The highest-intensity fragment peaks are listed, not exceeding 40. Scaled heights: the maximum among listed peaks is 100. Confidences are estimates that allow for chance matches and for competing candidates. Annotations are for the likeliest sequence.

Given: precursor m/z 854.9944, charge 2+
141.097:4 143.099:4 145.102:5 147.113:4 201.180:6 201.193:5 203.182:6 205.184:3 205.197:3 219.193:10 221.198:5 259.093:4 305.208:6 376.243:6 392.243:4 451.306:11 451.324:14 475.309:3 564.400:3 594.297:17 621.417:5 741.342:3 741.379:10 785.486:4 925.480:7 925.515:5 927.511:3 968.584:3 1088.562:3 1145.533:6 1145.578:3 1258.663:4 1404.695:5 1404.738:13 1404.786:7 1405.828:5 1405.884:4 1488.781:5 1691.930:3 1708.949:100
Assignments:
392.243  b1
451.324  y1
564.400  y2
594.297  b3
621.417  y3
741.379  b4
925.480  b6
1088.562  b7
1145.578  b8
1258.663  b9
Putative IDs: {"(itraq8)-SSDFLAYGIK(itraq8)": 0.99}
Modified residues: an iTRAQ 8-plex tag on the N-terminus and an iTRAQ 8-plex tag on K10
Error: +5.0 ppm
Bond coverage: 7 of 9
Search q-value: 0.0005
Measured neutral mass: 1707.974 Da

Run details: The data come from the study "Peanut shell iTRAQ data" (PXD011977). The biological source of the sample is Arachis hypogaea. Experimental condition: run type: fraction series; material: shell; extract: high-pH reversed-phase peptide fraction; itraq channels: mixed treatment conditions. The proteins were cleaved with trypsin. MS/MS acquired on TripleTOF 5600.